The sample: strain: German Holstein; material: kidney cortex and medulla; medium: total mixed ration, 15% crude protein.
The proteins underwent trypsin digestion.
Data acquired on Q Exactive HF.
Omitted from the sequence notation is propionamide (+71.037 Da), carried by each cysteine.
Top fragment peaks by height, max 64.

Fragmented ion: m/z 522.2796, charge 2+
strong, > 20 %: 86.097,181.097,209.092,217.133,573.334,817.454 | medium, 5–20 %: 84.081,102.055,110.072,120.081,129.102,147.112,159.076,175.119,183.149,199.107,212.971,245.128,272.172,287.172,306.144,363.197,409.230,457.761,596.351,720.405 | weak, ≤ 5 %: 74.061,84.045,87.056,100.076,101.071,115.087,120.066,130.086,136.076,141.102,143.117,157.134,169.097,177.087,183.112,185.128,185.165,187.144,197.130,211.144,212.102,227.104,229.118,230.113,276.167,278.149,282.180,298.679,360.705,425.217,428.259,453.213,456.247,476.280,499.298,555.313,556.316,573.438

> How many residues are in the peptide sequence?
Residue count: 9.

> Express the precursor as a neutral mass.
Neutral mass = 2 × (m/z − 1.00728) = 1042.545 Da.

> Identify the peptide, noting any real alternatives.
EPPFPLSTR
Confidence: very high
Runners-up: none found

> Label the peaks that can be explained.
ion	m/z
y1	175.12
y2	276.17
y3	363.20
y4	476.28
y5	573.33
y5^2	287.17
y6	720.41
y6^2	360.71
y7	817.45
y7^2	409.23
y8^2	457.76
b2	227.10
y5-17	556.32
b2-18	209.09
b3-18	306.14
b4-18	453.21
a1	102.06
a2	199.11
PL-28 internal	183.15
PL internal	211.14
PF-28 internal	217.13
PF internal	245.13
T immonium	74.06
E-18 immonium	84.05
L/I immonium	86.10
F immonium	120.08

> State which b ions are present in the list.
b2.

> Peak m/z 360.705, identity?
The peak at m/z 360.705 comes from y6^2, that is, the last 6 residues (FPLSTR), charge 2+.

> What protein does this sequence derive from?
3-hydroxyanthranilate 3,4-dioxygenase (HAAO, Q0VCA8), residues 167 to 175.